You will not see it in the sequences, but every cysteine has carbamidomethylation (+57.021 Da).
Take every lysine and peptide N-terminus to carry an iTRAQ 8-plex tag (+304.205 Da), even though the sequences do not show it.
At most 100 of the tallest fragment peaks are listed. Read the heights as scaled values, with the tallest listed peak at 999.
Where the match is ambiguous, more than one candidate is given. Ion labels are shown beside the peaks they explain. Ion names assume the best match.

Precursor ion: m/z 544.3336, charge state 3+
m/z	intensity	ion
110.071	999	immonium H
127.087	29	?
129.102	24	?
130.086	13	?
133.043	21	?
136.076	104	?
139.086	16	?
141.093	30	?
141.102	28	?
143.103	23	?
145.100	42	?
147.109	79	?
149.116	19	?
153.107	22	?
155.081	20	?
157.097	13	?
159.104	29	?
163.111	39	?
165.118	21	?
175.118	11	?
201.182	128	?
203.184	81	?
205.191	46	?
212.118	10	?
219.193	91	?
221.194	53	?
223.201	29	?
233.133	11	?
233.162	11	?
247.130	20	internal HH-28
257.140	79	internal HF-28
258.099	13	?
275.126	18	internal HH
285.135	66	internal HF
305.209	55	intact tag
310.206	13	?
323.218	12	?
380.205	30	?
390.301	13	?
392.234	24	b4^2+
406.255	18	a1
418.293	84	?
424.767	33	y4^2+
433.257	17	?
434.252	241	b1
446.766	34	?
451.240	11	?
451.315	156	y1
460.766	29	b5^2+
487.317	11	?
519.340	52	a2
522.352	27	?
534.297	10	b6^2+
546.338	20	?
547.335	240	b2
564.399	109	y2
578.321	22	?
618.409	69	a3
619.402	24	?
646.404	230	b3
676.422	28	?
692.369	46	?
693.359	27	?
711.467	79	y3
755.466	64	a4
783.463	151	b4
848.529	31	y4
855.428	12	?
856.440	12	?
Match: ELVHHFLK [99%]
Modifications: only the fixed ones | Elemental formula: C63[13C]14H123N19[15N]2O17 | Mass error: -1.6 ppm | Cleavages seen: 7 of 7 | Order not shown by the fragments: none
Likely also present: ICNYVGPAK/3 at m/z 543.98, with y2 522.352, b2 578.321, y3 619.402, y4 676.422, b3 692.369, b4 855.428

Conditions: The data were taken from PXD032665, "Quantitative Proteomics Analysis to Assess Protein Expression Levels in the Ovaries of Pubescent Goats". Species of origin: Capra hircus. Recorded for this sample: strain: Anhui white goat; material: ovary; itraq mix: prepubertal and pubertal ovaries. Digested with trypsin. Spectra from Q Exactive HF.